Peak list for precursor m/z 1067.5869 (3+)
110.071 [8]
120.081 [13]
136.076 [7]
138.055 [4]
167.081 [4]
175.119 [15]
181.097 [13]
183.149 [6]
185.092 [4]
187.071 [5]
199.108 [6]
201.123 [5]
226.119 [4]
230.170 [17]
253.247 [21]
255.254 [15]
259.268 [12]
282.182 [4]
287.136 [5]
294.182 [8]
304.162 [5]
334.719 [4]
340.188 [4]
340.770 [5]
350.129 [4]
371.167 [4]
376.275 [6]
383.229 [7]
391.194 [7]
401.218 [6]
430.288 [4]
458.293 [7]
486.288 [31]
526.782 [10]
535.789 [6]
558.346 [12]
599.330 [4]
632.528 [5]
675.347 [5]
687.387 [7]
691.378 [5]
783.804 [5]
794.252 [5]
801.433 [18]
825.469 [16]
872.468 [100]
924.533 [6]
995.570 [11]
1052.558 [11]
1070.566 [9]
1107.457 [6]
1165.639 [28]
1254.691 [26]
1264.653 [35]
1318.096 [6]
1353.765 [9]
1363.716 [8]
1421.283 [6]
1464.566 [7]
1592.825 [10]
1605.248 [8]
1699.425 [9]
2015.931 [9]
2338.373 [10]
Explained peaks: 175.12 [y1+], 304.16 [y2+], 391.19 [y3+], 1264.65 [y11+], 1363.72 [y12+], 1592.83 [y15+], 430.29 [b2+], 558.35 [b3+], 687.39 [b4+], 801.43 [b5+], 872.47 [b6+], 1070.57 [b8+], 1254.69 [b10+], 1353.77 [b11+], 287.14 [y2-NH3+], 1052.56 [b8-H2O+], 1165.64 [b9-H2O+], 181.10 [int. PT-H2O], 199.11 [int. PT], 201.12 [int. VT], 383.23 [int. APTL], 120.08 [immonium F], 230.17 [intact tag]
Proposed peptide: [TMT6plex]-SLQENAPTLAVVGVTGAVGQEFLSVLSER - almost certain
Calculated mass: 3199.7291 Da; Mass error: +3.0 ppm; Share of listed intensity explained: 54%; Cleavages seen: 14 of 28; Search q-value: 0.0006; Source protein: aspartate-semialdehyde dehydrogenase (KIW84_070154, A0A9D4VFF3); Position in protein: 35-63; Organism: Pisum sativum; Neutral mass: 3199.739 Da; Peptide ends: one end was not made by the enzyme

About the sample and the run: In terms of species, the sample is from Lathyrus oleraceus subsp. oleraceus. Conditions of this sample: material: seed protein isolate. enzyme=trypsin. Data were collected on Q Exactive.